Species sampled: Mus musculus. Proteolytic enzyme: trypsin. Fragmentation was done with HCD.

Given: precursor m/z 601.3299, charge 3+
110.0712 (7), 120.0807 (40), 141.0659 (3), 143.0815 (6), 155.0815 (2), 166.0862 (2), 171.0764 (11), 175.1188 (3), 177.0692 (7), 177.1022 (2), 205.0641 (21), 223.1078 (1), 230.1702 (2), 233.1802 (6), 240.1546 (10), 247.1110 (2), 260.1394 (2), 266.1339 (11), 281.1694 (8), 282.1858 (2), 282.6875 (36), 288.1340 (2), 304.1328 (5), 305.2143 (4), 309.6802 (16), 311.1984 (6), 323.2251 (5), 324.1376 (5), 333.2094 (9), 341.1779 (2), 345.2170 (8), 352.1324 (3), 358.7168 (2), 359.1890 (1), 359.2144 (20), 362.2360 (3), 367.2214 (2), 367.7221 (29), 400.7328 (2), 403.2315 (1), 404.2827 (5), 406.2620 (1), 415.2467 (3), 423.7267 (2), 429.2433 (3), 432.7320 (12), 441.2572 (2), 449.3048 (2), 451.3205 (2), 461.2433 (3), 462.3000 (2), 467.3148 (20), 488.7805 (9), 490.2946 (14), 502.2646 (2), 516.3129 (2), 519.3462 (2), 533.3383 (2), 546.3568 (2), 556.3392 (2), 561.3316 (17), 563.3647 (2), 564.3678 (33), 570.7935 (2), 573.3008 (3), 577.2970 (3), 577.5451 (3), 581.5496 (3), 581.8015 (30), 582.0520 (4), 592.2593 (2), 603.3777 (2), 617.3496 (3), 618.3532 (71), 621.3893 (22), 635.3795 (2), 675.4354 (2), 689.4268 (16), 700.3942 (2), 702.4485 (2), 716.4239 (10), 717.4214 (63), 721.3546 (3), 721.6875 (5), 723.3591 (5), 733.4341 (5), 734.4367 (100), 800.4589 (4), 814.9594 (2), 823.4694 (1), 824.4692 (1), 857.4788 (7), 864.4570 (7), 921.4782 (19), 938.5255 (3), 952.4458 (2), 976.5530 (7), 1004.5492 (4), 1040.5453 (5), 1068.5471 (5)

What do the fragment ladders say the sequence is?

A neutral mass of 1800.968 Da follows from the precursor at m/z 601.3299 with charge 3+.

y series from the C-terminal end, starting value H2O + H+ (19.018):
y1 451.3205: +432.3027 = K(+304.21)
y2 564.3678: +113.0473 = P(+15.99)
y3 621.3893: +57.0215 = G
y4 734.4367: +113.0474 = P(+15.99)
y6 938.5255: +204.0888 = a gap consistent with F + G
From the end of the y ladder to the whole peptide (MH+): 863.45 = residues not identified by this step

Beginning at a proton (1.007), read the b ions from the N-terminus:
b1 362.2360: +361.2287 = G with the terminal +304.21
b2 490.2946: +128.0586 = Q
b3 561.3316: +71.0370 = A
b4 618.3532: +57.0216 = G
b5 717.4214: +99.0682 = V
b6 864.4570: +147.0356 = M(+15.99)
b7 921.4782: +57.0212 = G
b8 1068.5471: +147.0689 = F

We match the spectrum to [+304.2071]-GQAGVM[+15.9949]GFP[+15.9949]GP[+15.9949]K[+304.2071], calculated mass 1800.969 Da.

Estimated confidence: probable
Fragment ions: 120.08 is immonium F; 143.08 is int P[+15.9949]G-CO; 171.08 is int P[+15.9949]G; 177.07 is int M[+15.9949]G-CO; 205.06 is int M[+15.9949]G; 247.11 is int VM[+15.9949]; 282.69 is y2++; 304.13 is int GVM[+15.9949]; 305.21 is whole tag; 311.20 is y3++; 352.13 is int M[+15.9949]GF; 362.24 is b1; 367.72 is y4++; 441.26 is y5++; 451.32 is y1; 462.30 is a2; 490.29 is b2; 533.34 is a3; 546.36 is y2-H2O; 561.33 is b3; 564.37 is y2; 603.38 is y3-H2O; 618.35 is b4; 621.39 is y3; 689.43 is a5; 700.39 is b5-NH3; 716.42 is y4-H2O; 717.42 is b5; 734.44 is y4; 800.46 is b6-CH4SO; 857.48 is b7-CH4SO; 864.46 is b6; 921.48 is b7; 938.53 is y6; 1004.55 is b8-CH4SO; 1040.55 is a8; 1068.55 is b8